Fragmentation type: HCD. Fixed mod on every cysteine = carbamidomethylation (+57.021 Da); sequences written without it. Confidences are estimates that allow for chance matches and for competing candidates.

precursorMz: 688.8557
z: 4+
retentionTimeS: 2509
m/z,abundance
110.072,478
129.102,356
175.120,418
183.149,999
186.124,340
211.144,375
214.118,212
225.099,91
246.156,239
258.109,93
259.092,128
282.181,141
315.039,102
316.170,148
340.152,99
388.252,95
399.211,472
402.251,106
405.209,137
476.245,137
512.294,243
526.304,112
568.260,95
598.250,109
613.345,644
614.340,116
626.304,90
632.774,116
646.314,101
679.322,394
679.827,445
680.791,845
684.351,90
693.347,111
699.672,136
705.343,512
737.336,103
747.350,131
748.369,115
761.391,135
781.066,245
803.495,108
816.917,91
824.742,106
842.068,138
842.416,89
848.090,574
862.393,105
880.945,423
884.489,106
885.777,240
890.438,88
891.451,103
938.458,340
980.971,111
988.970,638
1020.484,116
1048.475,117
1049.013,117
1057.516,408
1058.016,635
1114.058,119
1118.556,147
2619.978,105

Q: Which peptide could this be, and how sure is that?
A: {"PIAMLLHTDGAHERPGGDATVTISHR": "very high"}

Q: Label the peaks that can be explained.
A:
y1 175.120
y3 399.211
y4 512.294
y5 613.345
y8 884.489
y15++ 816.917
y17++ 880.945
y18++ 938.458
y19++ 988.970
y20++ 1057.516
y20+++ 705.343
y21++ 1114.058
y24+++ 848.090
y25+++ 885.777
b2 211.144
b3 282.181
b5 526.304
y20-NH3++ 1049.013
a2 183.149
precursor-H2O++++ 684.351
internal-SH 225.099
internal-IAM 316.170
Imm-H 110.072
y20++ M+1 1058.016

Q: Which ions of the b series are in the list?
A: b2, b3 and b5.